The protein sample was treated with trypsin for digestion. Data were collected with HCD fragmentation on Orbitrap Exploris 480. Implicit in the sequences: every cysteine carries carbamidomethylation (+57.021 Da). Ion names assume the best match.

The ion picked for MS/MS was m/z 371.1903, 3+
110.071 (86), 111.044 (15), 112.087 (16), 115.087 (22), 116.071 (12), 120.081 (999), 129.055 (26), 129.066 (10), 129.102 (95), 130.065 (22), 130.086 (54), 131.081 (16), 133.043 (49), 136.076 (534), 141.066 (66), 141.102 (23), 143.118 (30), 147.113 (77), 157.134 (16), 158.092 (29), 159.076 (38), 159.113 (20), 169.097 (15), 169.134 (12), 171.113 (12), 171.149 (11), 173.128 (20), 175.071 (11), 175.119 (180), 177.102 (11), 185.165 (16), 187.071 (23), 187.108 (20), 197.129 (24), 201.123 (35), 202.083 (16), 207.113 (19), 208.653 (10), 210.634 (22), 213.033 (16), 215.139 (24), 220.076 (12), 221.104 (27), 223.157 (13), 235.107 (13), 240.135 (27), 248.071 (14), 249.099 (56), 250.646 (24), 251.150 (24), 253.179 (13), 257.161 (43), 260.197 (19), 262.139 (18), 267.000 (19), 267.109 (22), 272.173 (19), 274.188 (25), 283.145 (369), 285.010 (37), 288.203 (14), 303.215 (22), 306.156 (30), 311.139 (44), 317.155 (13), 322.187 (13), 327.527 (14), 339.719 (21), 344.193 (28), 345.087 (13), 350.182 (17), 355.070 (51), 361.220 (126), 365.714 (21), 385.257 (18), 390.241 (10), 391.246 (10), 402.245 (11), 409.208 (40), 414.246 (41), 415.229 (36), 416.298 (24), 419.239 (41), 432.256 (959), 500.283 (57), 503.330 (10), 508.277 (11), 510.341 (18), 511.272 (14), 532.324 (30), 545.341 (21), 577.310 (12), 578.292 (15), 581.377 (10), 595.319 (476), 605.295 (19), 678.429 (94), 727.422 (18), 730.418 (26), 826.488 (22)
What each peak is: {"147.113": "y1 +K", "260.197": "y2 +L", "510.341": "y4 +HL", "581.377": "y5 +A", "678.429": "y6 +P", "339.719": "y6++", "187.071": "b2 +AD", "129.102": "y1-H2O", "130.086": "y1-NH3", "159.076": "a2", "110.071": "imm(H)", "133.043": "imm(C(cam))"}
Shortlist:
1) ADSCPAHLLK (prob. 75%)
Observed mass: 1110.549 Da